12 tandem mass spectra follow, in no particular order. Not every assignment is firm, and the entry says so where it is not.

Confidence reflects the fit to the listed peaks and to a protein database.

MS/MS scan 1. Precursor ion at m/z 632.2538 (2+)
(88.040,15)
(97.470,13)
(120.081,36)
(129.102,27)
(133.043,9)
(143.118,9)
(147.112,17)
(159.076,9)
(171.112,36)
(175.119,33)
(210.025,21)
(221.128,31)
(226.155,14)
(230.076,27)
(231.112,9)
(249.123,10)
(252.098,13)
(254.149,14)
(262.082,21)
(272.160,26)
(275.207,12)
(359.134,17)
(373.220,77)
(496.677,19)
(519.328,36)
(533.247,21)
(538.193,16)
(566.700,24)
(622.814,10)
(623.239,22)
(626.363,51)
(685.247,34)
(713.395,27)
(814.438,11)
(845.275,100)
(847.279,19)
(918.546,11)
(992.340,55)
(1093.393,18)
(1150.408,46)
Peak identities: no assignments
Peptide: no confident match

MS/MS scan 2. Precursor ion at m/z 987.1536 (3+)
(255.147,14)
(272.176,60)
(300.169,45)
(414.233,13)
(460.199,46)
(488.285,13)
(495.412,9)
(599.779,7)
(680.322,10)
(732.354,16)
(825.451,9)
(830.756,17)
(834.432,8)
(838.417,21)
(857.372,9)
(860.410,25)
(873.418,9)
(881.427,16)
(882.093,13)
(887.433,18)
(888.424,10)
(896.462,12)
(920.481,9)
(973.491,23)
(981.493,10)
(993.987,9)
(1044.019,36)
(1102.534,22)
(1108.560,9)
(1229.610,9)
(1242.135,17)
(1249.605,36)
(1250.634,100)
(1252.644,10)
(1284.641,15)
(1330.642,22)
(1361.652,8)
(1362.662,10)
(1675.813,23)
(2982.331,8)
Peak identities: no assignments
Peptide: unidentified

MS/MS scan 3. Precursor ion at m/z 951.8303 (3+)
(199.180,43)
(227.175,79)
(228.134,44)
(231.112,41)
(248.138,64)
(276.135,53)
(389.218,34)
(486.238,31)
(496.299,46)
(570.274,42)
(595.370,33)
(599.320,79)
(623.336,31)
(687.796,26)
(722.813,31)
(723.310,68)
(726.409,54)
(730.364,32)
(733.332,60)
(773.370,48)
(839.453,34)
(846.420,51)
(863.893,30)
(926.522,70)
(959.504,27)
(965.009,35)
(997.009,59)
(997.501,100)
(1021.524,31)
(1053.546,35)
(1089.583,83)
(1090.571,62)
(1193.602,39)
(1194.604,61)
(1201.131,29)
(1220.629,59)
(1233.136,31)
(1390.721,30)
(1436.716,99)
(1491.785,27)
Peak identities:
496.30,y4
595.37,y5
726.41,y6
926.52,y8
1089.58,y9
1220.63,y10
1390.72,y12
1491.79,y13
997.01,y17 2+
1053.55,y18 2+
276.14,b2
389.22,b3
965.01,y17-CH4SO 2+
486.24,b4-NH3
599.32,b5-NH3
730.36,b6-NH3
248.14,a2
228.13,int(IN)
231.11,int(MV)
997.50,y17 2+ isotope
1090.57,y9 isotope
Peptide: QFINLMLPM(ox)KETGLMYSIMVHALR selected as M+1, 0.95
Formula: C128H210N32O33S4

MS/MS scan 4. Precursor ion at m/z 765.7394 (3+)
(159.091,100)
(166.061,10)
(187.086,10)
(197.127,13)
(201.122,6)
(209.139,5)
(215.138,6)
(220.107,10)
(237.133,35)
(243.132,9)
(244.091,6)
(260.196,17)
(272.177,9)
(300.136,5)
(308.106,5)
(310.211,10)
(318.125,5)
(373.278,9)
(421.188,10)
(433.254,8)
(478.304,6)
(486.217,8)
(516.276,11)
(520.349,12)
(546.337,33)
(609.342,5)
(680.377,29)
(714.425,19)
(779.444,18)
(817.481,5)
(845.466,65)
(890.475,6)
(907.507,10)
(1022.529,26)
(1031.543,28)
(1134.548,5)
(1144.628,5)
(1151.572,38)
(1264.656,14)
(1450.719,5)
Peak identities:
260.20,y2
373.28,y3
520.35,y4
680.38,y5
779.44,y6
907.51,y7
1022.53,y8
1151.57,y9
1264.66,y10
237.13,b2
433.25,b4
546.34,b5
714.43,b7
845.47,b8
1031.54,b9
516.28,b9 2+
1144.63,b10
890.48,y7-NH3
1134.55,y9-NH3
209.14,a2
817.48,a8
197.13,int(PV)
215.14,int(LE-CO)
243.13,int(LE)
244.09,int(DQ)
300.14,int(PAM)
308.11,int(C(cam)F)
310.21,int(PVI)
318.13,int(MW)
421.19,int(C(cam)FL)
478.30,int(PVIPA)
486.22,int(PAMW)
609.34,int(PVIPAM)
159.09,immonium W
Peptide: VHPVIPAMWLEDQVC(cam)FLLK, 0.99
Formula: C108H167N25O26S2; Precursor error: +0.4 ppm

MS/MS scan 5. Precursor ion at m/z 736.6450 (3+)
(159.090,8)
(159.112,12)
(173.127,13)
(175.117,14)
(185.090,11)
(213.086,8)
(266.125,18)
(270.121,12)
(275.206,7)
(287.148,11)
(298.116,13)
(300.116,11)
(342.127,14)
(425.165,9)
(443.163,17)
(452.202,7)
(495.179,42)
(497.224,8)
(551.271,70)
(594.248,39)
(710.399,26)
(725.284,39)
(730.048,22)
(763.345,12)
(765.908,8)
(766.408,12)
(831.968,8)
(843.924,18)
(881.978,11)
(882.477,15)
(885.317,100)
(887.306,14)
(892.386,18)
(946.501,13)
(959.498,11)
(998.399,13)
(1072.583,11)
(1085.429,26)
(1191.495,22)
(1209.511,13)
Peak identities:
175.12,y1
495.18,y3
594.25,y4
725.28,y5
885.32,y6
443.16,y6 2+
998.40,y7
1085.43,y8
266.13,b2
452.20,b3
551.27,b4
763.35,b6
892.39,b7
497.22,b8 2+
1209.51,b10
1191.50,b10-H2O
185.09,int(PD-CO)
213.09,int(PD)
342.13,int(PDE)
159.09,immonium W
Peptide: HQWVPDETESIC(cam)MVC(cam)C(cam)R selected as M+1, 0.99
Formula: C90H139N27O30S4

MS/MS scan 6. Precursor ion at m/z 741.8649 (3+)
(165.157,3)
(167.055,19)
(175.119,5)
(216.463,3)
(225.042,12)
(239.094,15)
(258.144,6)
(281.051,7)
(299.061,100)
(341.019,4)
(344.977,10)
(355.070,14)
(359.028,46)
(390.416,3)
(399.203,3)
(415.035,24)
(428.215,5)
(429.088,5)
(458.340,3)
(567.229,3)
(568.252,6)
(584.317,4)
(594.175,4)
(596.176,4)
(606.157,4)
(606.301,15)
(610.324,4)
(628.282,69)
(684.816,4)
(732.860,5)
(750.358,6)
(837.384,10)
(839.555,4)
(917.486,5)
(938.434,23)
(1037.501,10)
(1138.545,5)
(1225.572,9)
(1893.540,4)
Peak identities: no assignments
Peptide: no reliable match

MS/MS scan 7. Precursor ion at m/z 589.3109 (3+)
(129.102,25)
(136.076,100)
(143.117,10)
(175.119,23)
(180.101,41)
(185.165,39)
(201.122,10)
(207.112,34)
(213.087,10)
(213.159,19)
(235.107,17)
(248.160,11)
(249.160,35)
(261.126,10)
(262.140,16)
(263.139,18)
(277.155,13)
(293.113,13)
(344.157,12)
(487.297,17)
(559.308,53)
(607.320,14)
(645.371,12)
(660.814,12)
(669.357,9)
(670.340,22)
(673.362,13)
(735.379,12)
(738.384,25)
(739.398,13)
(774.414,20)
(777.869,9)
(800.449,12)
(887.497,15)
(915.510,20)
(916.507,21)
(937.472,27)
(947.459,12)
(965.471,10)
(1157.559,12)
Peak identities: no assignments
Peptide: unknown

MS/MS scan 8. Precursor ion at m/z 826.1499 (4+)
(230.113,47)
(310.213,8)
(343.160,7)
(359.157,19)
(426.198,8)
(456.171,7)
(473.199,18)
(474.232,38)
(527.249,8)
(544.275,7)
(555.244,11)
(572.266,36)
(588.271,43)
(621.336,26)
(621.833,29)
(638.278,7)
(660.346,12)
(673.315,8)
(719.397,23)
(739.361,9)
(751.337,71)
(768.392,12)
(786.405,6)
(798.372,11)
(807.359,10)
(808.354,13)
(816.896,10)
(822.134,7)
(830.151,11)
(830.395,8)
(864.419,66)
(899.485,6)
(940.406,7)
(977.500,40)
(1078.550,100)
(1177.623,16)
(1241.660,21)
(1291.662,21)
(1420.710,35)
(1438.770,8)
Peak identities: no assignments
Peptide: no reliable match

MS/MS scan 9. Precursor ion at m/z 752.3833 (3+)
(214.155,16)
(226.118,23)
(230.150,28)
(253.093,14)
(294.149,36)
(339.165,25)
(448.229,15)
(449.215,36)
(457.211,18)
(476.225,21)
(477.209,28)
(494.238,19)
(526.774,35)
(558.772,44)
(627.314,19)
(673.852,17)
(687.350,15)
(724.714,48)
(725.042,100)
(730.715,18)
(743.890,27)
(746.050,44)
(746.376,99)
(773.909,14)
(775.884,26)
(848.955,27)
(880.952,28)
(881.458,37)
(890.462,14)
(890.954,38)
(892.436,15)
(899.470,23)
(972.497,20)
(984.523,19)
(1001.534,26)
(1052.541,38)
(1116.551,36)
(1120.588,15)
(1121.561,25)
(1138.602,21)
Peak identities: no assignments
Peptide: no reliable match

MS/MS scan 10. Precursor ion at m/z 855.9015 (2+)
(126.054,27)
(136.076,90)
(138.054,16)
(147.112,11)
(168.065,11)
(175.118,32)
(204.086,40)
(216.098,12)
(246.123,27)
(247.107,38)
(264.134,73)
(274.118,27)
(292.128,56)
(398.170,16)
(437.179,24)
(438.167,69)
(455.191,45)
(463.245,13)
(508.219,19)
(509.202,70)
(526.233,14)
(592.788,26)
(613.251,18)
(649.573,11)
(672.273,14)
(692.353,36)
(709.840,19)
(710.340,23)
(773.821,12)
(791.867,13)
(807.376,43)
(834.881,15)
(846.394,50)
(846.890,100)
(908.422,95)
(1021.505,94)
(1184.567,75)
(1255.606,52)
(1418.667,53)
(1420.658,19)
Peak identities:
175.12,y1
463.25,y3
692.35,y5
807.38,y6
908.42,y7
1021.51,y8
1184.57,y9
592.79,y9 2+
1255.61,y10
1418.67,y11
709.84,y11 2+
292.13,b2
455.19,b3
526.23,b4
274.12,b2-H2O
437.18,b3-H2O
438.17,b3-NH3
508.22,b4-H2O
509.20,b4-NH3
264.13,a2
846.39,prec-H2O 2+
846.89,prec-NH3 2+
398.17,int(YYA)
136.08,immonium Y
710.34,y11 2+ isotope
Peptide: QYYAYLTDTQC(cam)KR selected as M+1, 0.99
Formula: C75H112N20O24S

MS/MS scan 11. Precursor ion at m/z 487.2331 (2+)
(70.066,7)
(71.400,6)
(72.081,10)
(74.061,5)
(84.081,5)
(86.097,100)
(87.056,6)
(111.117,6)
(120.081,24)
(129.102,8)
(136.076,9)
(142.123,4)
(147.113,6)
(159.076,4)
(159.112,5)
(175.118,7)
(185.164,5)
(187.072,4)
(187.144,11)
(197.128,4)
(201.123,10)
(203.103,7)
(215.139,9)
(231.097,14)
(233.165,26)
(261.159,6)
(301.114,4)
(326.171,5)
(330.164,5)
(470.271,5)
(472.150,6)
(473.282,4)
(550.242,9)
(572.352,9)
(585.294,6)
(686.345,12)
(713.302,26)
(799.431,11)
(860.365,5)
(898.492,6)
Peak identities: no assignments
Peptide: no peptide assigned

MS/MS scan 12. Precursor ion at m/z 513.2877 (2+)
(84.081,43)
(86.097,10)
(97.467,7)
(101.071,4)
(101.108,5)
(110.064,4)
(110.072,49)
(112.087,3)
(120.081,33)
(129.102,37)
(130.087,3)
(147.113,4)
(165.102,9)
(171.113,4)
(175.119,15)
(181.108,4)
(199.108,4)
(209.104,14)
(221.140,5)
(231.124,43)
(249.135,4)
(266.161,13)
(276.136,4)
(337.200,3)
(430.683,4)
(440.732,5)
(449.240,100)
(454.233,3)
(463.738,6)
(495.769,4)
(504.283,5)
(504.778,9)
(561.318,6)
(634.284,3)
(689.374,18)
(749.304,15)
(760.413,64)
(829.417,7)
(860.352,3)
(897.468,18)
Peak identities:
175.12,y1
561.32,y4
689.37,y5
760.41,y6
897.47,y7
449.24,y7 2+
266.16,b2
337.20,b3
249.14,b2-NH3
101.11,a1
504.28,prec-H2O 2+
504.78,prec-NH3 2+
181.11,int(HA-CO)
209.10,int(HA)
84.08,immonium K-NH3
86.10,immonium L/I
101.07,immonium Q
110.07,immonium H
112.09,immonium R-NH3
Peptide: KHAQC(cam)LLR, 0.99
Formula: C43H76N16O11S; Precursor error: +0.8 ppm

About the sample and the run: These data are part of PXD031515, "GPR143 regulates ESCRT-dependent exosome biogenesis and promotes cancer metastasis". Sample: Homo sapiens. Measured on Q Exactive.